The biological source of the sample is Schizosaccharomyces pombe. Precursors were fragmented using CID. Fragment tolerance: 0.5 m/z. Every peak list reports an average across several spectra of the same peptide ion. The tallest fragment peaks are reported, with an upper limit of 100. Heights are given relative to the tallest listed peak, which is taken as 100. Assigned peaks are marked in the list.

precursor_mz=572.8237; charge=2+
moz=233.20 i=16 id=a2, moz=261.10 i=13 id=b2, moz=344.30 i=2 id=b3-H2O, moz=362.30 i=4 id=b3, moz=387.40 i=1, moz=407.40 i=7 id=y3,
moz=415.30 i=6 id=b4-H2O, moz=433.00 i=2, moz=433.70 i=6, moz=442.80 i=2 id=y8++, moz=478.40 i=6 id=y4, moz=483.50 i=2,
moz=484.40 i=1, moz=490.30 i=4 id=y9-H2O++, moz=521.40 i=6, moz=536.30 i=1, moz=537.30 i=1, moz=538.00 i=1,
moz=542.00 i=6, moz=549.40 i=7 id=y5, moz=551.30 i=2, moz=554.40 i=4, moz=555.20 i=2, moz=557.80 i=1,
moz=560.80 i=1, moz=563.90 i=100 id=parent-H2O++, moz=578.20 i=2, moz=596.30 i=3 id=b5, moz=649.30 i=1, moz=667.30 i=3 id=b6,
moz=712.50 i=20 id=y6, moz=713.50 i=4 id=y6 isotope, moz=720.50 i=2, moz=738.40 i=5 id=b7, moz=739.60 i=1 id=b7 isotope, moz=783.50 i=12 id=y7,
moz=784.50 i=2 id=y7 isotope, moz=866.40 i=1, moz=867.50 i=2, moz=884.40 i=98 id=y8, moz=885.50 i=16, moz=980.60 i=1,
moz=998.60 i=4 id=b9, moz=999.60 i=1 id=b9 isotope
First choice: FITAYAAFLK
Chance of being right: 0.99
Lower-ranked matches: none close
Molecular formula: C58H85N11O13
Protein: Small ribosomal subunit protein eS19A (rps1901, P58234)
Protein positions: 14-23
Stretches of unproven order: F1-I2, F8-L9